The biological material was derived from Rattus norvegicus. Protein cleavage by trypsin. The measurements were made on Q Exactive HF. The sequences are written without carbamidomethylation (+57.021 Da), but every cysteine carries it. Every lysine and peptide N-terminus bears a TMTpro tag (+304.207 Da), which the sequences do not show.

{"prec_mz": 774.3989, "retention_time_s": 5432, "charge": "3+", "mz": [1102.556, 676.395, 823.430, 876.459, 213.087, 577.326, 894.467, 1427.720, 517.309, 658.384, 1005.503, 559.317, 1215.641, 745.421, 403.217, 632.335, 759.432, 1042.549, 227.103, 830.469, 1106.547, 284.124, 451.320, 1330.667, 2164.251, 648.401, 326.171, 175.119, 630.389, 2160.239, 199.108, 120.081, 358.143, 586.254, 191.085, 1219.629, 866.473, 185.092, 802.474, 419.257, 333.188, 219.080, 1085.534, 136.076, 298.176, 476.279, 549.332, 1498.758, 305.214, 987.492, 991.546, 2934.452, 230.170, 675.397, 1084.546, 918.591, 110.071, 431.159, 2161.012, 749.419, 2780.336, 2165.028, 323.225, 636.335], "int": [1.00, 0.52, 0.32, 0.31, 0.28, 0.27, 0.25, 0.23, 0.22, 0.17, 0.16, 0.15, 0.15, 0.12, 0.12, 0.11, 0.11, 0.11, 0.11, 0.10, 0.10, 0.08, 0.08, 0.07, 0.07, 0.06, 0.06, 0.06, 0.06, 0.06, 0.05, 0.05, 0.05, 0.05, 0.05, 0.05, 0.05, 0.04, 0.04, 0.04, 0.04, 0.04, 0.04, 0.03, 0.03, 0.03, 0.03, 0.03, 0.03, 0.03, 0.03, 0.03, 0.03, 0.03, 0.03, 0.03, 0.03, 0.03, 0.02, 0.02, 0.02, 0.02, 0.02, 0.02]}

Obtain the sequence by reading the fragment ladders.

A precursor at m/z 774.3989 with charge 3+ means a neutral mass of 2320.175 Da.

Stepping through the y ions from the C-terminus, beginning from water plus a proton (19.018):
y1 175.119: +156.101 = R
y3 333.188: +158.069 = a gap, perhaps A + S, or G + T
y5 517.309: +184.121 = a gap, perhaps A + L/I
y6 632.335: +115.026 = D
y7 745.421: +113.086 = L/I
y8 876.459: +131.038 = M
y9 1005.503: +129.044 = E
y10 1102.556: +97.053 = P
y11 1215.641: +113.085 = L/I
y12 1330.667: +115.026 = D
y13 1427.720: +97.053 = P
y14 1498.758: +71.038 = A
Step from the last y ion to MH+: 822.42 = an unread stretch

b series (read from the N-terminus; start 1.007, a proton):
b1 419.257: +418.250 = N with the terminal +304.21
b2 476.279: +57.022 = G
b3 577.326: +101.047 = T
b4 676.395: +99.069 = V
b5 823.430: +147.035 = M(+15.99)
b6 894.467: +71.037 = A
b8 1106.547: +212.080 = a gap, perhaps D + P
b9 1219.629: +113.082 = L/I

Together the steps give NGTVM(ox)APDLPEMLD[gap 184.121][gap 158.069]R, with each open stretch written as its mass. Read L as L or I.

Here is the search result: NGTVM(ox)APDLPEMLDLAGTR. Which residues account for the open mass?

184.121 = LA (calculated 184.121)
158.069 = GT (calculated 158.069)
The whole peptide comes to 2320.173 Da, against 2320.175 measured.

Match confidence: 0.99
Fragment ions:
1102.556: y10
676.395: b4
823.430: b5
876.459: y8
213.087: int(PD)
577.326: b3
894.467: b6
1427.720: y13
517.309: y5
658.384: b4-H2O
1005.503: y9
559.317: b3-H2O
1215.641: y11
745.421: y7
632.335: y6
759.432: b5-CH4SO
1042.549: b8-CH4SO
227.103: int(PE)
830.469: b6-CH4SO
1106.547: b8
284.124: int(APD)
1330.667: y12
648.401: a4
326.171: int(PDL)
175.119: y1
199.108: int(PE-CO)
358.143: int(PEM)
586.254: int(PEMLD)
191.085: int(M(ox)A-CO)
1219.629: b9
866.473: a6
185.092: int(PD-CO)
419.257: b1
333.188: y3
219.080: int(M(ox)A)
1085.534: y10-NH3
476.279: b2
549.332: a3
1498.758: y14
305.214: cleaved tag
987.492: y9-H2O
1084.546: y10-H2O
431.159: int(M(ox)APD)